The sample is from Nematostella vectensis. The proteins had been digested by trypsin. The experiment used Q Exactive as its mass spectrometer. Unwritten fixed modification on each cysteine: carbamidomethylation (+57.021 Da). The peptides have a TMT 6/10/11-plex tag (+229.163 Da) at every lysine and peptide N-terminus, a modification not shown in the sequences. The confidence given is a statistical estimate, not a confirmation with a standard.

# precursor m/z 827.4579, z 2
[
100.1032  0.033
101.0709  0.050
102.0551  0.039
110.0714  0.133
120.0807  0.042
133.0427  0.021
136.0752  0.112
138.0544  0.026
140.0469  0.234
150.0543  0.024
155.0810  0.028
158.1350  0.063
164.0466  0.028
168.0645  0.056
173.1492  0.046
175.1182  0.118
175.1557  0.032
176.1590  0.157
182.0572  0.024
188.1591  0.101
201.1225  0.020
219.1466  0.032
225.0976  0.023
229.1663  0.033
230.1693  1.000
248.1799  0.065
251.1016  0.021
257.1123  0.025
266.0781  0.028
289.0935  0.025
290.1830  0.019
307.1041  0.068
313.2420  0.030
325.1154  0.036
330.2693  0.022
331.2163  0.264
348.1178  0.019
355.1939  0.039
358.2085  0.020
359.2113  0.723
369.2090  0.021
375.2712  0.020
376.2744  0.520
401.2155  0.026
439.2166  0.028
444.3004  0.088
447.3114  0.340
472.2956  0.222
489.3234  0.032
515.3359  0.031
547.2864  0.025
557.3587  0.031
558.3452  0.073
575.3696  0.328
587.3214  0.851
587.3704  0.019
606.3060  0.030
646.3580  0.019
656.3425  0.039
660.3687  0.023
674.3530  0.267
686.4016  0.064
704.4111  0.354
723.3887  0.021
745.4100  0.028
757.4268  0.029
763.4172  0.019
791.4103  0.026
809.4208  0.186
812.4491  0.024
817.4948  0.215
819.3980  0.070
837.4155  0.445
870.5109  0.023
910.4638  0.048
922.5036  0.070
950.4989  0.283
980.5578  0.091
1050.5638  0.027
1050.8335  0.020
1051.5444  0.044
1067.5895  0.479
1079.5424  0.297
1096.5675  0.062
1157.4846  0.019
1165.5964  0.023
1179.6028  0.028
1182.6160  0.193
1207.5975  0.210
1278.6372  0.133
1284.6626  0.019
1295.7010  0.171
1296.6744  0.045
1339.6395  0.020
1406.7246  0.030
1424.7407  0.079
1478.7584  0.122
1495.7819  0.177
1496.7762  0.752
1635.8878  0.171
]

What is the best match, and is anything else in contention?
  EIDSYIEQAK (0.99)

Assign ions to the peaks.
- y1+, 376.2744
- y2+, 447.3114
- y3+, 575.3696
- y4+, 704.4111
- y5+, 817.4948
- y6+, 980.5578
- y7+, 1067.5895
- y8+, 1182.6160
- y9+, 1295.7010
- b1+, 359.2113
- b2+, 472.2956
- b3+, 587.3214
- b4+, 674.3530
- b5+, 837.4155
- b6+, 950.4989
- b7+, 1079.5424
- b8+, 1207.5975
- b9+, 1278.6372
- y3-H2O+, 557.3587
- y3-NH3+, 558.3452
- y4-H2O+, 686.4016
- y7-NH3+, 1050.5638
- y8-NH3+, 1165.5964
- b4-H2O+, 656.3425
- b5-H2O+, 819.3980
- a1+, 331.2163
- a2+, 444.3004
- a4+, 646.3580
- a5+, 809.4208
- a6+, 922.5036
- a7+, 1051.5444
- a8+, 1179.6028
- internal SY, 251.1016
- imm Q, 101.0709
- imm E, 102.0551
- imm Y, 136.0752
- cleaved tag, 230.1693

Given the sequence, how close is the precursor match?
Theory gives m/z 827.4586; the error is then -0.9 ppm.